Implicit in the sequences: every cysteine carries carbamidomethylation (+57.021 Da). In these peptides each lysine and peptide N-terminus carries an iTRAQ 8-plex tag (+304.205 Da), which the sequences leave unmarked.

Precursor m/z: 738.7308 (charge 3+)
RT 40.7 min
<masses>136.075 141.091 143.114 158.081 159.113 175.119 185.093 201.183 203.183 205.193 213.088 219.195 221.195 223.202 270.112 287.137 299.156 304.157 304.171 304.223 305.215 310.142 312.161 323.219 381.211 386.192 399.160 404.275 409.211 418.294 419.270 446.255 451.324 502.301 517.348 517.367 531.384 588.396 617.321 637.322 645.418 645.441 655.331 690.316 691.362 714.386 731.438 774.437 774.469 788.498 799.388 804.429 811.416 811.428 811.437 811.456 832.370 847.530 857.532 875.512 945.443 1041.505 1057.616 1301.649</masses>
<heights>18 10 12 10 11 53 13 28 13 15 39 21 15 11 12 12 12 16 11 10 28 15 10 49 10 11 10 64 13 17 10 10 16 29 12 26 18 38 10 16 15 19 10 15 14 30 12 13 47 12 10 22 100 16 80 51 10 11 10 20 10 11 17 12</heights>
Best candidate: VLAGETLSVNDPPDVLDR
Assignment confidence: 0.99
Modified residues: only the fixed ones | Elemental formula: C89[13C]7H160N25[15N]O33 | Calculated mass: 2213.1846 Da | Precursor error: -6.3 ppm | Matched intensity: 30% | Bonds covered: 11 of 17 | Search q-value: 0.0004 | Protein: Interleukin enhancer binding factor 3 (ILF3, A0ABI7Y749) | Protein's organism: Felis catus | Neutral mass: 2213.171 Da
Fragment assignments:
175.12 y1
502.30 y4
617.32 y5
714.39 y6
811.43 y7
404.28 b1
517.37 b2
588.40 b3
645.42 b4
774.47 b5
875.51 b6
1057.62 b8-H2O
409.21 internal PPDV
637.32 internal PPDVLD

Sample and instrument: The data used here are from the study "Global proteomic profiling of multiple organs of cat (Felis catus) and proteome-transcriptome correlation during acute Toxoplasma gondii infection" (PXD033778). Taxonomy: Felis catus. Sample details: time: 7 days post-infection. Peptides were produced with trypsin as the protease. Run on TripleTOF 5600.